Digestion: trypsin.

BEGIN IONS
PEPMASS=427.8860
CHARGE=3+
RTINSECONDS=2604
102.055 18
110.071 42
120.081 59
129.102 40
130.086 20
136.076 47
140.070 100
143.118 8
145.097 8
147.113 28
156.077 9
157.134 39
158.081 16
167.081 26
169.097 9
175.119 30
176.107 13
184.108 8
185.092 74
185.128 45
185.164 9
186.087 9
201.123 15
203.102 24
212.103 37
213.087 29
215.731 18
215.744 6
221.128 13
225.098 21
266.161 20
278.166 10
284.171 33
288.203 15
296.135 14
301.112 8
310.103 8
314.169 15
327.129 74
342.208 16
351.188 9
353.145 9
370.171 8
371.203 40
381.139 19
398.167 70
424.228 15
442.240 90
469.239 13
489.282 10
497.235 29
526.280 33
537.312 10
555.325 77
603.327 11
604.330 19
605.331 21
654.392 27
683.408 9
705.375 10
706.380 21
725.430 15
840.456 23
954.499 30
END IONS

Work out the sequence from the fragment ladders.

The precursor has m/z 427.8860 and charge 3+, which gives a neutral mass of 1280.636 Da.

y series, read from the C-terminus, starting from water plus a proton (19.018):
y1 147.113: +128.095 = K
y2 284.171: +137.058 = H
y3 371.203: +87.032 = S
y4 442.240: +71.037 = A
y5 555.325: +113.085 = L/I
y6 654.392: +99.067 = V
y7 725.430: +71.038 = A
y8 840.456: +115.026 = D
y9 954.499: +114.043 = N
Remainder from the last y ion to MH+: 327.14 = an unresolved gap

Result: [327.14]NDAVLASHK, incomplete where a mass is shown. L = Leu or Ile.

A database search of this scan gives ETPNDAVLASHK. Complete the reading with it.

327.14 = ETP (calculated 327.143)
The whole peptide comes to 1280.636 Da, against 1280.636 measured.

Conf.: very high
Interpreted peaks: y4 442.240 | y5 555.325 | int(PND) 327.129 | int(PNDA) 398.167 | imm. H 110.071 | y1-H2O 129.102 | y3 371.203 | y2 284.171 | y10(2+) 526.280 | y9 954.499 | b2-H2O 213.087 | int(PNDAV) 497.235 | y1 147.113 | y6 654.392 | a2 203.102 | y8 840.456 | y2-H2O 266.161 | y1-NH3 130.086 | a1 102.055 | y4-H2O 424.228 | y7 725.430 | int(ASH) 296.135 | y9-NH3(2+) 469.239 | y5(2+) 278.166 | y5-H2O 537.312 | y10(3+) 351.188 | int(NDA) 301.112